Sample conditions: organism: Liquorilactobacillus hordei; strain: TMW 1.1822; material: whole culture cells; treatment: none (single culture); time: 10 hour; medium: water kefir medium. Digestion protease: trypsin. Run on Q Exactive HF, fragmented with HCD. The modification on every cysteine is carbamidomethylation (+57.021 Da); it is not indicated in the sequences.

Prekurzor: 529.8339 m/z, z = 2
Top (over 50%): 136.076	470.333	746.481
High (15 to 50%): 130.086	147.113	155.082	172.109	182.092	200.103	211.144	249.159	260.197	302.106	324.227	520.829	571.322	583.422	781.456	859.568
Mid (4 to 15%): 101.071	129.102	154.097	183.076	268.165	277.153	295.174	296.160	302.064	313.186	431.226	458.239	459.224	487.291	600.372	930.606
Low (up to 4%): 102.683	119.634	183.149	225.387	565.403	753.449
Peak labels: {"y1 +K": 147.11, "y2 +I": 260.20, "y4 +PL": 470.33, "y5 +L": 583.42, "y6 +Y": 746.48, "y7 +I": 859.57, "y8 +A": 930.61, "b2 +QA": 200.10, "b3 +I": 313.19, "y1-H2O": 129.10, "y1-NH3": 130.09, "b2-H2O": 182.09, "b2-NH3": 183.08, "b3-H2O": 295.17, "b3-NH3": 296.16, "b4-H2O": 458.24, "b4-NH3": 459.22, "b5-H2O": 571.32, "b7-H2O": 781.46, "a1": 101.07, "a2": 172.11, "p-H2O^2+": 520.83, "internal-LP-CO": 183.15, "internal-LP": 211.14, "internal-IY-CO": 249.16, "internal-IY": 277.15, "internal-LPL": 324.23, "internal-IYLP": 487.29, "immonium Y": 136.08}
Top hit: QAIYLPLIK
Match confidence: 0.99
Next best: none found
Modifications: none; Molecular formula: C52H87N11O12; Mass error: -0.3 ppm; Explained intensity: 87%; Bonds covered: 7 of 8; Protein's organism: Liquorilactobacillus hordei; Order taken from the database: P6-L7